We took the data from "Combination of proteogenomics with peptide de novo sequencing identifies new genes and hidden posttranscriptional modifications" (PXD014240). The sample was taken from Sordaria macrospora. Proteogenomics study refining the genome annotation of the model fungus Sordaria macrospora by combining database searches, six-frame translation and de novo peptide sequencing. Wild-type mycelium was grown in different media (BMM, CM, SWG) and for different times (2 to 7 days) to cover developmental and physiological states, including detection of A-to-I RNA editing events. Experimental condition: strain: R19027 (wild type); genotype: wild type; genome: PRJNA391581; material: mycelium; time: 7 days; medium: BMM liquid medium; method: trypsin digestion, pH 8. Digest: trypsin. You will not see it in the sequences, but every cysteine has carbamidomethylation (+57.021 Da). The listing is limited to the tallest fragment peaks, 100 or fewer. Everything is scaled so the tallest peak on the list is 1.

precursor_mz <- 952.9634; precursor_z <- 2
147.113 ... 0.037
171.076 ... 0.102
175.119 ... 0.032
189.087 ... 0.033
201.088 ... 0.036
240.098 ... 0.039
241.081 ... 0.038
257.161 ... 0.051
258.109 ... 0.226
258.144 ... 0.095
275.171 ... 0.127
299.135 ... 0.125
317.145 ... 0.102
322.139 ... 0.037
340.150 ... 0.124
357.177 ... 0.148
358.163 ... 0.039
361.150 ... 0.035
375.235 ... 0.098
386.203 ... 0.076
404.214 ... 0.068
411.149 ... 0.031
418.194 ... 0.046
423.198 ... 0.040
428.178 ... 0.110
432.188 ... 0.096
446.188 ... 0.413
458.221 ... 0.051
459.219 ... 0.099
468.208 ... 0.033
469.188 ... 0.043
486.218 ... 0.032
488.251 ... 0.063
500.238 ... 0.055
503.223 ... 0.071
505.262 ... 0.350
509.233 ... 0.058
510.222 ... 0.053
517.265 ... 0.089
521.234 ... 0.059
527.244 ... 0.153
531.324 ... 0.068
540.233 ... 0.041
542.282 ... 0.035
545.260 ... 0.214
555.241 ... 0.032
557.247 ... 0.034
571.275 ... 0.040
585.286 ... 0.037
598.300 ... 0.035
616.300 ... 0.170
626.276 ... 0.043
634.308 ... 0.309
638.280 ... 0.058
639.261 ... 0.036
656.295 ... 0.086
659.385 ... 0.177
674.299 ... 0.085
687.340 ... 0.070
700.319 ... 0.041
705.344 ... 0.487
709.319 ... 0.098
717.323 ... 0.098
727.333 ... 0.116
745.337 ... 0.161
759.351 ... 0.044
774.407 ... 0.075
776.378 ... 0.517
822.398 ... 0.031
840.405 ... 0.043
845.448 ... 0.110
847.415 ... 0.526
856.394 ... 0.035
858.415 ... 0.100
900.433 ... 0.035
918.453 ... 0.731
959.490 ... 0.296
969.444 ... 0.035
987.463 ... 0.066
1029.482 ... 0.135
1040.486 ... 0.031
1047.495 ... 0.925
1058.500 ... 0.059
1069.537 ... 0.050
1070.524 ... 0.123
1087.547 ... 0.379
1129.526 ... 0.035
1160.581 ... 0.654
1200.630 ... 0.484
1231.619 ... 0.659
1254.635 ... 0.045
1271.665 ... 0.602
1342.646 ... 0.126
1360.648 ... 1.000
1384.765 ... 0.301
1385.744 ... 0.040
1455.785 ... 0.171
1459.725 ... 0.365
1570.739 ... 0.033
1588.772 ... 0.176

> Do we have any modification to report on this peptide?
No.

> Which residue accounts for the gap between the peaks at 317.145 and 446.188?
Difference 129.043, in line with glutamate (E) (residue mass 129.043).

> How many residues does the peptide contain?
18 residues long.

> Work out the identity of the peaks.
147.113 y1 +K
275.171 y2 +Q
404.214 y3 +E
505.262 y4 +T
634.308 y5 +E
705.344 y6 +A
776.378 y7 +A
847.415 y8 +A
918.453 y9 +A
1047.495 y10 +E
1160.581 y11 +L
1231.619 y12 +A
1360.648 y13 +E
1459.725 y14 +V
1588.772 y15 +E
189.087 b2 +ST
317.145 b3 +Q
446.188 b4 +E
545.260 b5 +V
674.299 b6 +E
745.337 b7 +A
858.415 b8 +L
987.463 b9 +E
1058.500 b10 +A
1129.526 b11 +A
257.161 y2-H2O
258.144 y2-NH3
386.203 y3-H2O
759.351 y7-NH3
900.433 y9-H2O
1029.482 y10-H2O
1342.646 y13-H2O
171.076 b2-H2O
299.135 b3-H2O
428.178 b4-H2O
527.244 b5-H2O
656.295 b6-H2O
727.333 b7-H2O
840.405 b8-H2O
969.444 b9-H2O
1040.486 b10-H2O
418.194 a4
517.265 a5
201.088 int(EA)
240.098 int(QE-H2O)
258.109 int(QE)
340.150 int(EVE-H2O)
357.177 int(QEV)
358.163 int(EVE)
458.221 int(TQEV)
486.218 int(QEVE)

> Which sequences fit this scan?
STQEVEALEAAAAETEQK
Assignment confidence: 90%
Probably co-isolated: AGASYALALQNADQGVVTR (2+, m/z 953.00): y1 175.119, y3 375.235, b6 521.234, y5 531.324, y6 659.385, y7 774.407, y8 845.448, y9 959.490, y10 1087.547, y11 1200.630, y12 1271.665, y14 1455.785